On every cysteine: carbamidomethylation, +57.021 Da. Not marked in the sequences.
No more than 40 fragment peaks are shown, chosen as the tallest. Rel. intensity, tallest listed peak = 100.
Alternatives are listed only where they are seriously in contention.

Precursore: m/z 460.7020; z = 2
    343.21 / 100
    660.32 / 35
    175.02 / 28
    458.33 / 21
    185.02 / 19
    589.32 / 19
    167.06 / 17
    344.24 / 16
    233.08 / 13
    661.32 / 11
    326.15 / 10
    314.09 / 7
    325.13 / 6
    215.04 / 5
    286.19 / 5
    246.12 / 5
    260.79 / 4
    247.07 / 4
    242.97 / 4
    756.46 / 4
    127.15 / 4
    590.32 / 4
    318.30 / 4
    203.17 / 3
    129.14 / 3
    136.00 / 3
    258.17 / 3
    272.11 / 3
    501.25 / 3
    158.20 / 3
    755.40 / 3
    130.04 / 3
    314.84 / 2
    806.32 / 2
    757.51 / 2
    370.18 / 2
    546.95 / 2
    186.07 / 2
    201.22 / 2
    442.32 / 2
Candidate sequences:
  EMAMDPAR (0.99)
PTMs: none
Formula: C36H61N11O13S2
Bonds covered: 6 of 7
Order taken from the database: E1-M2
Identified fragments:
y(1): 175.02
a(2): 233.08
y(2): 246.12
b(3)-H2O: 314.09
y(3)-H2O: 325.13
y(3)-NH3: 326.15
y(3): 343.21
y(4): 458.33
y(5): 589.32
y(5) isotope: 590.32
y(6): 660.32
y(6) isotope: 661.32

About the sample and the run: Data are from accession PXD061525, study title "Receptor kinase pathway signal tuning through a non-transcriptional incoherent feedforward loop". Origin (species): Arabidopsis thaliana. Conditions of this sample: treatment: CLE45 peptide; material: roots; dose: 20 nM; time: 3 h treatment; extract: anti-GFP immunoprecipitate, gel lane 15-250 kDa. Digestion of the proteins employed trypsin. Tandem mass spectra were obtained on Orbitrap Fusion. Expect fragment mass errors of up to 0.5 m/z.